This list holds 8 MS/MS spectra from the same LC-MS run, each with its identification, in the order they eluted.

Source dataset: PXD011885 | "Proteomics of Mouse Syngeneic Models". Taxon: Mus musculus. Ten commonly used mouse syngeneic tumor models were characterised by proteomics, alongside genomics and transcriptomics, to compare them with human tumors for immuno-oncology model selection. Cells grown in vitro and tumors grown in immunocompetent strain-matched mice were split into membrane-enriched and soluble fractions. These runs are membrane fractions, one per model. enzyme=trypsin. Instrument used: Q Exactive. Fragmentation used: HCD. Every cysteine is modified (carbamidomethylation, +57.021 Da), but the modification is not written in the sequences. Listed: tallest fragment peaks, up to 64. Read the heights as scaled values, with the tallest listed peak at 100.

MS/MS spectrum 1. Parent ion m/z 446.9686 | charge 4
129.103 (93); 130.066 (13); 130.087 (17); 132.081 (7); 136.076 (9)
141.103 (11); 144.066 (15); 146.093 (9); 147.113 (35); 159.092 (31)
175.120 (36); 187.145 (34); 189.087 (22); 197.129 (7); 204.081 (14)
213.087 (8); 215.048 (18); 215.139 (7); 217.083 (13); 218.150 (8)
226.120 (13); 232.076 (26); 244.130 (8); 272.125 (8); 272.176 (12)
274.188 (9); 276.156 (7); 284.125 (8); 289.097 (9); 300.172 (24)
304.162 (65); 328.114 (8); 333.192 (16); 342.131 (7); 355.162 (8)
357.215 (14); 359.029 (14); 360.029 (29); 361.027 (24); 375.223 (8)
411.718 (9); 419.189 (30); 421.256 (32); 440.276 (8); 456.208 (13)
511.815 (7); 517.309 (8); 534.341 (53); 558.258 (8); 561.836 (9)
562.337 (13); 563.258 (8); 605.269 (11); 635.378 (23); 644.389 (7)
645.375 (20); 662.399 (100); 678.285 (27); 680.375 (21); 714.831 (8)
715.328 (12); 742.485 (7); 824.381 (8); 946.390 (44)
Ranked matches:
- IKDPDAAKPEDWDER (prob. 0.90)
Taxon: Mus musculus
Peak assignments:
ion	m/z
y1 +R	175.120
y2 +E	304.162
y3 +D	419.189
y4 +W	605.269
y7 +PED	946.390
y12++	714.831
b3 +IKD	357.215
b8-NH3++	411.718
PDA internal	284.125
DPD internal	328.114
PED internal	342.131
PDAA internal	355.162
KDPD internal	456.208
imm. W	159.092
y12++ M+1	715.328

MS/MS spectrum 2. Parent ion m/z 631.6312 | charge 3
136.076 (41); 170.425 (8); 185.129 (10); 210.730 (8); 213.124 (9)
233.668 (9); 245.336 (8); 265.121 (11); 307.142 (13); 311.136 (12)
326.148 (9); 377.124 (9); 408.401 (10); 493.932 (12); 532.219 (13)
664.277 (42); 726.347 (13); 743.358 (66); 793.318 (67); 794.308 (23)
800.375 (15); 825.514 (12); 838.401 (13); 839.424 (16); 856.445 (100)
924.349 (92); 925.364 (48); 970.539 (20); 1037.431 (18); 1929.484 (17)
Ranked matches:
- KLEEDQIIMEDQNCK (prob. 0.90)
Taxon: Mus musculus
Peak assignments:
ion	m/z
y2 +CK	307.142
y5 +DQN	664.277
y6 +E	793.318
y7 +M	924.349
y8 +I	1037.431
b6	743.358
b7 +I	856.445
y4-NH3	532.219
b7-NH3	839.424

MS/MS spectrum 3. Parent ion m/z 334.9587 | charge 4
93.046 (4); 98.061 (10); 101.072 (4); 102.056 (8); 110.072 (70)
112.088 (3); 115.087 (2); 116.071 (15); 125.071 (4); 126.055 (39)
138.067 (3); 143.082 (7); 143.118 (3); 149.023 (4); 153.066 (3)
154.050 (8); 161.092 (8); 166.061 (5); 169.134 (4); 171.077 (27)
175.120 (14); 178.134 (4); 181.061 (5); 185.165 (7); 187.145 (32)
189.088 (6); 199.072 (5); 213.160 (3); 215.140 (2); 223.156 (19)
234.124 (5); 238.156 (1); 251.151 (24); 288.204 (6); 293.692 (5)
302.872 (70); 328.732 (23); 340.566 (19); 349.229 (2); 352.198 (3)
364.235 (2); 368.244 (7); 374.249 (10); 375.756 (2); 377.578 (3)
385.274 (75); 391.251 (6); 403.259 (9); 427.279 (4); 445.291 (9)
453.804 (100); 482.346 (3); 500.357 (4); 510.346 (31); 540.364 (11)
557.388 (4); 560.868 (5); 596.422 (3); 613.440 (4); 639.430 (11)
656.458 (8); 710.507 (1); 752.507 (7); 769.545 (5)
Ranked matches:
- ESTLHLVLRLR (prob. 0.99)
Peak assignments:
ion	m/z
y1 +R	175.120
y2 +L	288.204
y4 +LR	557.388
y5 +V	656.458
y5++	328.732
y6 +L	769.545
y6++	385.274
y7++ +H	453.804
y7+++	302.872
y8++ +L	510.346
y8+++	340.566
y9++ +T	560.868
y9+++	374.249
y10+++ +S	403.259
y3-NH3	427.279
y4-NH3	540.364
y5-NH3	639.430
y6-NH3	752.507
y7-NH3++	445.291
b2-H2O	199.072
a1	102.056
a2	189.088
LV-CO internal	185.165
TL-CO internal	187.145
LV internal	213.160
TL internal	215.140
LH-CO internal	223.156
LH internal	251.151
TLH internal	352.198
LHL internal	364.235
LVLR internal	482.346
imm. H	110.072
imm. R-NH3	112.088

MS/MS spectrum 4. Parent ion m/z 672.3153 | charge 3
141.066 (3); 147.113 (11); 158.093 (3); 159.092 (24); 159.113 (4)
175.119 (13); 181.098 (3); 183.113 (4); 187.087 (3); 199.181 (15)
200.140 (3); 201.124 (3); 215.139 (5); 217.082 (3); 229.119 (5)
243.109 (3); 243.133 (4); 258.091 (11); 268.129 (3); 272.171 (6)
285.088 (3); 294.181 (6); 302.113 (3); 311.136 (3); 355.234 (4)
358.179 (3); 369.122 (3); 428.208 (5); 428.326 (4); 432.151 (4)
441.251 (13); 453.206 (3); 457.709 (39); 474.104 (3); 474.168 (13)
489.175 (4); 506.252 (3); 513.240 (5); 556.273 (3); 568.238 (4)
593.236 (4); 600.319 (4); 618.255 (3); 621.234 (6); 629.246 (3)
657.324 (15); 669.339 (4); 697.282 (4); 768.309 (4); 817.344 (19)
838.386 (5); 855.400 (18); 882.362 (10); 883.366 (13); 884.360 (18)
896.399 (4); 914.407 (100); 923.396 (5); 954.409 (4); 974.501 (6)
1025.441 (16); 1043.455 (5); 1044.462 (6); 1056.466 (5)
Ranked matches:
- LIQNMDASVEPCTDFFK (prob. 0.99)
Taxon: Mus musculus
Peak assignments:
ion	m/z
y1 +K	147.113
y2 +F	294.181
y3 +F	441.251
y4 +D	556.273
y5 +T	657.324
y6 +C	817.344
y7 +P	914.407
y7++	457.709
y8 +E	1043.455
b3 +LIQ	355.234
b5 +NM	600.319
y7-H2O	896.399
y8-H2O	1025.441
b8-H2O	855.400
a2	199.181
VE-CO internal	201.124
TD internal	217.082
VE internal	229.119
QN internal	243.109
PC internal	258.091
NMDA internal	432.151
PCTD internal	474.168
QNMD internal	489.175
PCTDF internal	621.234
y8 M+1	1044.462

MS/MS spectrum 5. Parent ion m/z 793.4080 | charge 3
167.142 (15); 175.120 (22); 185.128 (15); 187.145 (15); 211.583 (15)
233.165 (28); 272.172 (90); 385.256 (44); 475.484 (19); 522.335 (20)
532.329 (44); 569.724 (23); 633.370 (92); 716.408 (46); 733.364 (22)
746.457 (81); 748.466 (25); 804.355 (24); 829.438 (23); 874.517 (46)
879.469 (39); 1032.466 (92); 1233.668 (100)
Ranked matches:
- TPGSSSVGMLDLGGGSTQITFLPR (prob. 0.90)
Taxon: Mus musculus
Peak assignments:
ion	m/z
y1 +R	175.120
y2 +P	272.172
y3 +L	385.256
y4 +F	532.329
y5 +T	633.370
y6 +I	746.457
y7 +Q	874.517
y12	1233.668
b9	804.355
b11 +LD	1032.466

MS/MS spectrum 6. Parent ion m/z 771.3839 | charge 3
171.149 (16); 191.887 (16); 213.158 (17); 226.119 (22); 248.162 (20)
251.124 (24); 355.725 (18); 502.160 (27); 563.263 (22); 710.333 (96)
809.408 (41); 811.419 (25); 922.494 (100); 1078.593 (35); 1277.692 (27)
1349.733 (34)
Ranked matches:
- DGNDYSLGLTPTGVLVFEGETK (prob. 0.90)
Taxon: Mus musculus
Peak assignments:
ion	m/z
y2 +TK	248.162
y5 +EGE	563.263
y6 +F	710.333
y7 +V	809.408
y8 +L	922.494
y10 +GV	1078.593

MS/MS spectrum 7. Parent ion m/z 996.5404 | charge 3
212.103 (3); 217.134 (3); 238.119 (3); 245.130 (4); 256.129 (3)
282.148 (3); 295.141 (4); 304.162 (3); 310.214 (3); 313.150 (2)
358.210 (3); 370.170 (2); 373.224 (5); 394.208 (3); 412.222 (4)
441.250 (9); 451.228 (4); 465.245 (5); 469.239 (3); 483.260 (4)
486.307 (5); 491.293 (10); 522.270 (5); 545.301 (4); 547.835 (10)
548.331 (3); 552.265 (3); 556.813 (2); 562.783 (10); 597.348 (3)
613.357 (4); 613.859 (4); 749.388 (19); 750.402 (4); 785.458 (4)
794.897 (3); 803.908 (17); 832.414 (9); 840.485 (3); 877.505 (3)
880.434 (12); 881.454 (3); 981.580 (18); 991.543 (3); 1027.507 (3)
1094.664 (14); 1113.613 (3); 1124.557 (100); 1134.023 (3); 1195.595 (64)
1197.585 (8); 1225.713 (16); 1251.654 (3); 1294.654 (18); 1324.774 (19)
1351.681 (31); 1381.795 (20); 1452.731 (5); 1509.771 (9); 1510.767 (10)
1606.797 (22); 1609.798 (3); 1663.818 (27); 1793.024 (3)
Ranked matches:
- LPFKPTTPVIMVGPGTGVAPFMGFIQER (prob. 0.99)
Taxon: Mus musculus
Peak assignments:
ion	m/z
y2 +ER	304.162
y4 +IQ	545.301
y6 +GF	749.388
y7 +M	880.434
y8 +F	1027.507
y9 +P	1124.557
y9++	562.783
y10 +A	1195.595
y11 +V	1294.654
y12 +G	1351.681
y13 +T	1452.731
y14 +G	1509.771
y15 +P	1606.797
y15++	803.908
y16 +G	1663.818
y16++	832.414
y24++	1251.654
b3 +LPF	358.210
b4 +K	486.307
b7 +PTT	785.458
b9 +PV	981.580
b9++	491.293
b10 +I	1094.664
b10++	547.835
b11 +M	1225.713
b11++	613.357
b12 +V	1324.774
b13 +G	1381.795
b18	1793.024
y15-H2O++	794.897
GPG internal	212.103
PF-CO internal	217.134
PGT-H2O internal	238.119
PF internal	245.130
PGT internal	256.129
PVI internal	310.214
GPGT internal	313.150
PFK internal	373.224
PGTGV internal	412.222
PGTGVA internal	483.260
PVIMVG internal	597.348
b11++ M+1	613.859
y14 M+1	1510.767

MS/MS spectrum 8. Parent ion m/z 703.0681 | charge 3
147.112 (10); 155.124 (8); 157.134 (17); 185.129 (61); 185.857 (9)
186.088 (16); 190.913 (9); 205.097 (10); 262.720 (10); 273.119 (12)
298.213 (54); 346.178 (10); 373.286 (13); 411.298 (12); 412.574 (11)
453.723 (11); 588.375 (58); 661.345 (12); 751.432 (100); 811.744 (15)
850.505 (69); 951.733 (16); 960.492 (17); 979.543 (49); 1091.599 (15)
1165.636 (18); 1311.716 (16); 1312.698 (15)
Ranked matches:
- LALIGQSLFGQEVYSQLLK (prob. 0.99)
Taxon: Mus musculus
Peak assignments:
ion	m/z
y1 +K	147.112
y3 +LL	373.286
y5 +SQ	588.375
y6 +Y	751.432
y7 +V	850.505
y8 +E	979.543
y11 +FGQ	1311.716
b2 +LA	185.129
b3 +L	298.213
b4 +I	411.298
a2	157.134
GQ internal	186.088
FG internal	205.097
GQS internal	273.119